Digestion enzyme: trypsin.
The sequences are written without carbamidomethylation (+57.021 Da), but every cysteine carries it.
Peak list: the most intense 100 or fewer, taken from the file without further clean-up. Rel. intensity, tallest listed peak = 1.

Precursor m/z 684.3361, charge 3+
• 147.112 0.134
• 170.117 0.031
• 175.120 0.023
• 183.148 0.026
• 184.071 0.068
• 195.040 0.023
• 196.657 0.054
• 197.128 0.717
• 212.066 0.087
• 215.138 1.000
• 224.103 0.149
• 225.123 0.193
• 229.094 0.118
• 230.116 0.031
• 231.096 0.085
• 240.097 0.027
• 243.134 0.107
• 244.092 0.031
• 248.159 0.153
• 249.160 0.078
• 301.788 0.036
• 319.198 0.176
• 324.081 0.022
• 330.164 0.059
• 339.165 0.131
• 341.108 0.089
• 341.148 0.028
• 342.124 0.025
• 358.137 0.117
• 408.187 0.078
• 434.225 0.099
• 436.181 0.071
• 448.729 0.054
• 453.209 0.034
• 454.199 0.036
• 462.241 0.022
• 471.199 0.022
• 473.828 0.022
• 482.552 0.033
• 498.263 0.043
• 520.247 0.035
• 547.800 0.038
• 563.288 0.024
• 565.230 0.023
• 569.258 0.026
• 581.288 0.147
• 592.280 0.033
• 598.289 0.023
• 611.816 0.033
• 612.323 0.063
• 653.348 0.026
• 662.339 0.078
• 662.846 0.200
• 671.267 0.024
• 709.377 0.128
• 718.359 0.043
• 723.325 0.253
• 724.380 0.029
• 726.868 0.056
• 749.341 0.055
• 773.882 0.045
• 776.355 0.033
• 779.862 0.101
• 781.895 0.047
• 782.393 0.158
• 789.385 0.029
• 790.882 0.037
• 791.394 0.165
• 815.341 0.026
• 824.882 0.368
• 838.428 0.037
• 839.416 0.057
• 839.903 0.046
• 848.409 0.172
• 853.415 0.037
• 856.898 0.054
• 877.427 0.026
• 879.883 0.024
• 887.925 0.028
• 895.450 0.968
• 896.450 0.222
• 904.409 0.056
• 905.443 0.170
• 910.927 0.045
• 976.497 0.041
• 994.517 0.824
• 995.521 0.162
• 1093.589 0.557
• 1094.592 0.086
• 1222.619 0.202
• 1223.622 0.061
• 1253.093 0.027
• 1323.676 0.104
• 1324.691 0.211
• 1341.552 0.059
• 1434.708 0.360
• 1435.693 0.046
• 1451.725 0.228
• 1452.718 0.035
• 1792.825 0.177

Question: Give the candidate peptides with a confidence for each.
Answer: EINNEQTEVVGEKFDATK
Confidence in the match: 0.99
Competing matches: none

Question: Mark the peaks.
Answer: 147.11 y1, 248.16 y2, 319.20 y3, 434.23 y4, 581.29 y5, 709.38 y6, 838.43 y7, 895.45 y8, 994.52 y9, 1093.59 y10, 1222.62 y11, 611.82 y11²⁺, 1323.68 y12, 662.34 y12²⁺, 1451.73 y13, 790.88 y14²⁺, 243.13 b2, 563.29 y5-H2O, 877.43 y8-H2O, 976.50 y9-H2O, 1434.71 y13-NH3, 781.90 y14-H2O²⁺, 225.12 b2-H2O, 339.17 b3-H2O, 453.21 b4-H2O, 454.20 b4-NH3, 215.14 a2, 229.09 internal-NN, 231.10 internal-TE, 244.09 internal-NE, 330.16 internal-TEV, 358.14 internal-NNE, 896.45 y8 iso1, 995.52 y9 iso1, 1094.59 y10 iso1, 1223.62 y11 iso1, 1452.72 y13 iso1

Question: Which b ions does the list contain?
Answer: b2.